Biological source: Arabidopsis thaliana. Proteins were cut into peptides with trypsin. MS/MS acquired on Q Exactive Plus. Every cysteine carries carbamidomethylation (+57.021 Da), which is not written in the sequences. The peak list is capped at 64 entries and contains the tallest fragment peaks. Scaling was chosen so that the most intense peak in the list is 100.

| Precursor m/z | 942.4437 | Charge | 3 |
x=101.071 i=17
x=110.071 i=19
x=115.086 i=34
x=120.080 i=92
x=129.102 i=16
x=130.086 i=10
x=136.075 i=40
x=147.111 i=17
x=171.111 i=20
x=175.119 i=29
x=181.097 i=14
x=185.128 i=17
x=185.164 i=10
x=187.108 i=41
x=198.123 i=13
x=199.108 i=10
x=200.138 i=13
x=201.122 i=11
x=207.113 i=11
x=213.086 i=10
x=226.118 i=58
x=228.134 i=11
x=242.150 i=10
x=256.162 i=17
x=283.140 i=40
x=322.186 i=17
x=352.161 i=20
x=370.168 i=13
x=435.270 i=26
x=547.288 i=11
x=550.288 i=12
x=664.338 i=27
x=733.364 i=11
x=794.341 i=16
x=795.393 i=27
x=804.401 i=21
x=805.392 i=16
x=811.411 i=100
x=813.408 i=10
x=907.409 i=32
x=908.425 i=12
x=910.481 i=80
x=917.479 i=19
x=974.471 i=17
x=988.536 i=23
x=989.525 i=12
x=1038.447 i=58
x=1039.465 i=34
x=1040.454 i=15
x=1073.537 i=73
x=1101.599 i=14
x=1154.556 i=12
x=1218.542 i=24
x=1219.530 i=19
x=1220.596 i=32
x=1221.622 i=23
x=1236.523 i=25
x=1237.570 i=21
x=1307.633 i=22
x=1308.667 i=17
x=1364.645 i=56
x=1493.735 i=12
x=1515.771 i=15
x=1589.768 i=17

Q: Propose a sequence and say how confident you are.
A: {"FSQM[Oxidation]FHLMPTPQGSFYVFNDIFR": "98%"}

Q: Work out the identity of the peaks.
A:
y1	175.119
y2	322.186
y3	435.270
y4	550.288
y5	664.338
y6	811.411
y7	910.481
y8	1073.537
y9	1220.596
y10	1307.633
y11	1364.645
y13	1589.768
y13^2	795.393
b6	794.341
b7	907.409
b8	1038.447
b10-H2O	1218.542
b10-NH3	1219.530
a2	207.113
int. PT-CO	171.111
int. PT-H2O	181.097
int. PQ-CO	198.123
int. PT	199.108
int. PQ	226.118
int. PQG	283.140
int. PQGS	370.168
immonium Q	101.071
immonium H	110.071
immonium F	120.080
immonium Y	136.075

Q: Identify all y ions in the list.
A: y1, y2, y3, y4, y5, y6, y7, y8, y9, y10, y11 and y13.

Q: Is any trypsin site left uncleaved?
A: No, none.

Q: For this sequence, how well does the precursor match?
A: Using the theoretical m/z of 942.4453, one obtains an error of -1.7 ppm.

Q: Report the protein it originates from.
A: Nuclear transport factor 2B (NTF2B, Q9C7F5), residues 100 to 122 (shared; other genes: 1).